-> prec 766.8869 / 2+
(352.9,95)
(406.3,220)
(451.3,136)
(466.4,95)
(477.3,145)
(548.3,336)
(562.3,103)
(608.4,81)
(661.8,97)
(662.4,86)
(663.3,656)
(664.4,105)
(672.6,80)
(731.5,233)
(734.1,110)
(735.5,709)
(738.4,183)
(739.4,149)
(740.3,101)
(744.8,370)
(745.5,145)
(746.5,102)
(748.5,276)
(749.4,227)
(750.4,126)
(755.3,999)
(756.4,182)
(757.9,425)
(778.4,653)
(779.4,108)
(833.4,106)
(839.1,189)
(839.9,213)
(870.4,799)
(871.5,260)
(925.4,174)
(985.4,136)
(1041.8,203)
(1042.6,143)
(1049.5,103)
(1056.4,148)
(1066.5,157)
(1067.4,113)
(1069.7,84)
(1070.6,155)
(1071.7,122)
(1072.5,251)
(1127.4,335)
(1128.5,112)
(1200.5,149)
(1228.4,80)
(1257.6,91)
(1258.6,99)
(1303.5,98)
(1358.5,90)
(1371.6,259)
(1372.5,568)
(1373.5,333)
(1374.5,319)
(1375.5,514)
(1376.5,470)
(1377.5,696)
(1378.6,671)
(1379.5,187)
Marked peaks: y5 at 608.4, y6 +F at 755.3, y7 +D at 870.4, y8 +D at 985.4, y9 +A at 1056.4, y10 +A at 1127.4, b1 +(+304.21)-T at 406.3, b2 +A at 477.3, b3 +A at 548.3, b4 +D at 663.3, b5 +D at 778.4, b6 +F at 925.4, b7 +F at 1072.5, b8 +Q at 1200.5, b9 +G at 1257.6, b10 +T at 1358.5, y6-NH3 at 738.4, precursor-H2O(2+) at 757.9, b4 13C at 664.4, y6 13C at 756.4, b5 13C at 779.4, y7 13C at 871.5, y10 13C at 1128.5
Proposed peptide: (+304.21)-TAADDFFQGTR 0.99
Mods: a TMTpro tag on the N-terminus
Molecular formula: C61[13C]7H102N16[15N]2O22
Calculated monoisotopic mass: 1531.7592 Da
Precursor mass error: +0.1 ppm
Share of listed intensity explained: 42%
Backbone bonds with an ion: 10 of 10
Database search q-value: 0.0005
From protein: Dihydropyrimidinase-related protein 1 (CRMP1, Q14194)
Taxon: Homo sapiens
Precursor neutral mass: 1531.759 Da
Termini: one end was not made by the enzyme

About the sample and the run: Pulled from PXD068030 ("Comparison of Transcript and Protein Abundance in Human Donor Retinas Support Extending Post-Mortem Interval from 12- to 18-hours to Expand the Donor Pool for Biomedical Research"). The sample material stems from Homo sapiens. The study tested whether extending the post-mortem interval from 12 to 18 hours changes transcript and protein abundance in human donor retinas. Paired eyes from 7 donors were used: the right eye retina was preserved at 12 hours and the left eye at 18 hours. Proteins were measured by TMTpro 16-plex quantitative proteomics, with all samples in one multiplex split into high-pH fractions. Recorded for this sample: material: retina (macular punch inferior to fovea); mixed in multiplex: post-mortem interval 12 h and 18 h, 7 donors; fraction: high pH fraction 22% acetonitrile. Proteolysis was carried out with trypsin. Acquisition: CID on Orbitrap Eclipse. Fragment tolerance: 0.5 m/z.